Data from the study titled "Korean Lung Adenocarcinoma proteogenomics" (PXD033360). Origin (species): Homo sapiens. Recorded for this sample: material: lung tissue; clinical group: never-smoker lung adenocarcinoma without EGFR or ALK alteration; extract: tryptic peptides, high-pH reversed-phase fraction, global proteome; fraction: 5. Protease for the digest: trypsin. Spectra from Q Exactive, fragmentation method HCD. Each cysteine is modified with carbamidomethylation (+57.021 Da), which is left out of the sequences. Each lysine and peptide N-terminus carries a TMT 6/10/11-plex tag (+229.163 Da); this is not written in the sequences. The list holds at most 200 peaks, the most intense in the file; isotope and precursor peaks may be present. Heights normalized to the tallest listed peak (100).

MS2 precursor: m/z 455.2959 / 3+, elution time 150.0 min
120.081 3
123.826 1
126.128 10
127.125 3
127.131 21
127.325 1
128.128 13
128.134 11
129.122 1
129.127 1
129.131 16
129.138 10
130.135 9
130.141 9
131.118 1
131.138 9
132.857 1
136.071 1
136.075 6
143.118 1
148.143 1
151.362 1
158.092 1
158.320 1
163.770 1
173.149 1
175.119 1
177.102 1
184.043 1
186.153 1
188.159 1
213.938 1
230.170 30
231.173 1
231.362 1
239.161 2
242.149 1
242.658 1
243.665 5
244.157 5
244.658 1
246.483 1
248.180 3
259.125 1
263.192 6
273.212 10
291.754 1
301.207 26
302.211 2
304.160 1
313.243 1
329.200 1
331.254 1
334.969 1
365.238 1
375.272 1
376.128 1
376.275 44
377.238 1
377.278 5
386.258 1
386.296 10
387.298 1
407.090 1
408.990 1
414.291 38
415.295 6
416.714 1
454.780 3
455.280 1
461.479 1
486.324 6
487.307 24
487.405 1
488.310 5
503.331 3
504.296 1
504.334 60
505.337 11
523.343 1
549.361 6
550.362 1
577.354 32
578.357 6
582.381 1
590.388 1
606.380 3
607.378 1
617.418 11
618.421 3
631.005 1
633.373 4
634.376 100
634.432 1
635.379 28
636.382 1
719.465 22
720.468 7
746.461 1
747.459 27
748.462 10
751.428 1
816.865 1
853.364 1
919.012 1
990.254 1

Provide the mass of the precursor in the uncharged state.
1362.866 Da [(m/z − 1.00728) × 3].

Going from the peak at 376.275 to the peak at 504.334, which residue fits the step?
A residue mass of 128.059, that of glutamine (Q), matches the observed gap of 128.059.

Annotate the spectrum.
376.275: y1 +K, 504.334: y2 +Q, 617.418: y3 +I, 301.207: b1 +A, 414.291: b2 +L, 577.354: b3 +Y, 634.376: b4 +G, 747.459: b5 +L, 486.324: y2-H2O, 487.307: y2-NH3, 244.157: y2-NH3++, 273.212: a1, 386.296: a2, 549.361: a3, 606.380: a4, 719.465: a5, 242.149: internal IQ, 136.075: Y immonium, 230.170: cleaved tag, 126.128: tag reporter, 127.125: tag reporter, 127.131: tag reporter, 128.128: tag reporter, 128.134: tag reporter, 129.127: tag reporter, 129.131: tag reporter, 129.138: tag reporter, 130.135: tag reporter, 130.141: tag reporter, 131.138: tag reporter, 231.173: cleaved tag 13C, 244.658: y2-NH3++ 13C, 302.211: b1 13C, 377.278: y1 13C, 387.298: a2 13C, 415.295: b2 13C, 488.310: y2-NH3 13C, 505.337: y2 13C, 550.362: a3 13C, 578.357: b3 13C, 607.378: a4 13C, 618.421: y3 13C, 635.379: b4 13C, 636.382: b4 13C2, 720.468: a5 13C, 748.462: b5 13C

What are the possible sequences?
ALYGLIQK (99%)